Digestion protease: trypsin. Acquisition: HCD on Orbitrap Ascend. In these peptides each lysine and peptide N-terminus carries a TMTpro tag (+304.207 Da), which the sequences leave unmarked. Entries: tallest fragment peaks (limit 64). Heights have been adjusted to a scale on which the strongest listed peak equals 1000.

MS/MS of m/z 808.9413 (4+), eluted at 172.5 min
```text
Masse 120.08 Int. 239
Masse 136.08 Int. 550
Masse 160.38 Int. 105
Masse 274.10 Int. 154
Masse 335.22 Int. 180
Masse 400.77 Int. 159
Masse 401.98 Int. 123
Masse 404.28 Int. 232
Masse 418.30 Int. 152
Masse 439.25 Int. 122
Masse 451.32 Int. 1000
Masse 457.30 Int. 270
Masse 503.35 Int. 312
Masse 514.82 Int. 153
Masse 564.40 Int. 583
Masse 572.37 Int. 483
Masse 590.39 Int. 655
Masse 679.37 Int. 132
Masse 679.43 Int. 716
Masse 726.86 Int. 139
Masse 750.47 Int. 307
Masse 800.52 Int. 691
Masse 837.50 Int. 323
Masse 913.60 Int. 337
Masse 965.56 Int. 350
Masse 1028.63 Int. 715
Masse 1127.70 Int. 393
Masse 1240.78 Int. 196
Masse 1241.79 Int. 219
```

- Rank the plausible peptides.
  VVSPIIDVINM[Oxidation]DNFQYVGASADLK [99%]

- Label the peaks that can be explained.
  immonium F 120.08, immonium Y 136.08, internal SAD 274.10, b1 404.28, internal PIID 439.25, y1 451.32, b2 503.35, y2 564.40, b3-18 572.37, b3 590.39, y3 679.43, y4 750.47, b5 800.52, y5 837.50, b6 913.60, y7 965.56, b7 1028.63, b8 1127.70, b9 1240.78, b9 isotope 1241.79

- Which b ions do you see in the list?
  b1, b2, b3, b5, b6, b7, b8 and b9.

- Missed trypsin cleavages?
  No missed sites.

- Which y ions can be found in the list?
  y1, y2, y3, y4, y5 and y7.

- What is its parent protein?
  Polypeptide N-acetylgalactosaminyltransferase 2 (GALNT2, Q10471), residues 248 to 271.